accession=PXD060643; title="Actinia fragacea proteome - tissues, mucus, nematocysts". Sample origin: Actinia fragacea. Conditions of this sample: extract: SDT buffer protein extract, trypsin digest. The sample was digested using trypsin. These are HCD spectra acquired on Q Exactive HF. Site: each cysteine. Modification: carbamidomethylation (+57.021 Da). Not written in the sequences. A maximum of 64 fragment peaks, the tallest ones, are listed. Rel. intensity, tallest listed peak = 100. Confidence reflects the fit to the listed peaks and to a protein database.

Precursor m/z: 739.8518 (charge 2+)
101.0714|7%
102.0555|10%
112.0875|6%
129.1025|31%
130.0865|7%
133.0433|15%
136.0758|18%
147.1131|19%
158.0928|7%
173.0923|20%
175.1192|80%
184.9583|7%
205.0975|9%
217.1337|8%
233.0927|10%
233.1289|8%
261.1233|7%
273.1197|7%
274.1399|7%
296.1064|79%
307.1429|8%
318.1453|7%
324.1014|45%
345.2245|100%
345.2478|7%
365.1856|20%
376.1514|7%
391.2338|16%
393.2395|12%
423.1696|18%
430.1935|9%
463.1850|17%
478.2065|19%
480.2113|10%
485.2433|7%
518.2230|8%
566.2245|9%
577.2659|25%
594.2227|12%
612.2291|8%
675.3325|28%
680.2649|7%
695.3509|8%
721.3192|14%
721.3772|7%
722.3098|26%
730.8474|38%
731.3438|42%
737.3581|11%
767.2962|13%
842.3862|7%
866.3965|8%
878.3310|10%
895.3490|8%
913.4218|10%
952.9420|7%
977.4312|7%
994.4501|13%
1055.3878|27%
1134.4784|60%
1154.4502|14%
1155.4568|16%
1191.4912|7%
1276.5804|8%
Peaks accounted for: y1+ +R = 175.12 | y3+ +GL = 345.22 | y6+ +YND = 737.36 | y7+ +E = 866.40 | y8+ +Q = 994.45 | y11++ +AQR = 675.33 | b4+ = 485.24 | b9+ = 1134.48 | b10+ +G = 1191.49 | y1-NH3+ = 158.09 | y8-NH3+ = 977.43 | a1+ = 102.06 | a2+ = 173.09 | p-H2O++ = 730.85 | p-NH3++ = 731.34 | immonium Q = 101.07 | immonium R-NH3 = 112.09 | immonium Y = 136.08
Match: EAQRQEYNDGLR
Posterior probability: 99%
Modifications: none
Formula: C60H95N21O23
Monoisotopic mass: 1477.6910 Da
Explained intensity: 42%
Precursor neutral mass: 1477.689 Da
Likely also present: CYVCQSSDGNCK (2+), giving y1+ = 147.11 | y2+ = 307.14 | b2+ = 324.10 | b3+ = 423.17 | y4+ = 478.21 | y6+ = 680.26 | y7+ = 767.30 | y8+ = 895.35 | y9+ = 1055.39 | y10+ = 1154.45